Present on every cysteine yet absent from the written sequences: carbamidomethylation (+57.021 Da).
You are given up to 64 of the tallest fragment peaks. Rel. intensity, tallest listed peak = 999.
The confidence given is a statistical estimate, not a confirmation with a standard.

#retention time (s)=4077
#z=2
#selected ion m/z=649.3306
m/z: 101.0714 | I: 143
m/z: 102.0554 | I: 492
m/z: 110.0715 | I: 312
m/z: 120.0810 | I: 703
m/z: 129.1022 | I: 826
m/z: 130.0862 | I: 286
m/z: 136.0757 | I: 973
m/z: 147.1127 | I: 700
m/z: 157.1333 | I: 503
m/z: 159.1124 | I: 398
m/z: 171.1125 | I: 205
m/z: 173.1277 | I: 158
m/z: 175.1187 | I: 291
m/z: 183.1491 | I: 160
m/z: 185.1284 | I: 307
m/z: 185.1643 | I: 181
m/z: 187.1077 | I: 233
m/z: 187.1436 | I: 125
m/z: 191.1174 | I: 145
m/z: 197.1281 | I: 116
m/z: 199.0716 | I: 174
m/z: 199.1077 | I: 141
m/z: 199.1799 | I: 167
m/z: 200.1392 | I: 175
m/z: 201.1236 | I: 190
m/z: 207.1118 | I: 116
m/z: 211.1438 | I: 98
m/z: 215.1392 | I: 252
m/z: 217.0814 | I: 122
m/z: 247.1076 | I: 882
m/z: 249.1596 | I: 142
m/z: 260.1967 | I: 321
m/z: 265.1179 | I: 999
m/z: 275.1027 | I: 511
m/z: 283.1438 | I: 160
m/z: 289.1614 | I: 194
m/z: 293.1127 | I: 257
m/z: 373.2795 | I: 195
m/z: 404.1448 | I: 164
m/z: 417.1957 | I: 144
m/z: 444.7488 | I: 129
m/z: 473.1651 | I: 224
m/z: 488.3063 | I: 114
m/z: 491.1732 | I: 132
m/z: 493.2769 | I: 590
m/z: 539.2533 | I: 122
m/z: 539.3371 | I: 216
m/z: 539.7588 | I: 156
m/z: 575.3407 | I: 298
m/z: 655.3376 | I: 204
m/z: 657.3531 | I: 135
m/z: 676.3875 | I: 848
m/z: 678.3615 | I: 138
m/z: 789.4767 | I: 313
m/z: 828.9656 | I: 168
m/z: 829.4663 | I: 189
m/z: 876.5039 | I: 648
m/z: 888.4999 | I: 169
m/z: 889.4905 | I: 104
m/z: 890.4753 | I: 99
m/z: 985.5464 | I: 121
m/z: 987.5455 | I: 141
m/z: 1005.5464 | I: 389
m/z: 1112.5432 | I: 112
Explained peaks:
- y1, 147.1127
- y2, 260.1967
- y3, 373.2795
- y4, 488.3063
- y5, 575.3407
- y6, 676.3875
- y7, 789.4767
- y8, 876.5039
- y9, 1005.5464
- b2, 293.1127
- y1-H2O, 129.1022
- y1-NH3, 130.0862
- b2-H2O, 275.1027
- b3-H2O, 404.1448
- b4-H2O, 491.1732
- a1, 102.0554
- a2, 265.1179
- internal SL-CO, 173.1277
- internal LT-CO, 187.1436
- internal LT-H2O, 197.1281
- internal ES-H2O, 199.0716
- internal SL, 201.1236
- internal LT, 215.1392
- internal ES, 217.0814
- internal LTSD, 417.1957
- imm. Y, 136.0757
Possible sequences:
* EYESLTSDLLK	99%
Mods: none
Theoretical neutral mass: 1296.6449 Da
Error: +1.3 ppm
Backbone bonds with an ion: 9 of 10
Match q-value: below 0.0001

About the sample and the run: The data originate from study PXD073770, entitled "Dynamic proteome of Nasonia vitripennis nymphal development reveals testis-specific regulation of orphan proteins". The sample was sourced from Nasonia vitripennis. The peptides come from proteins digested with trypsin. The mass spectrometer used for acquisition was Q Exactive HF.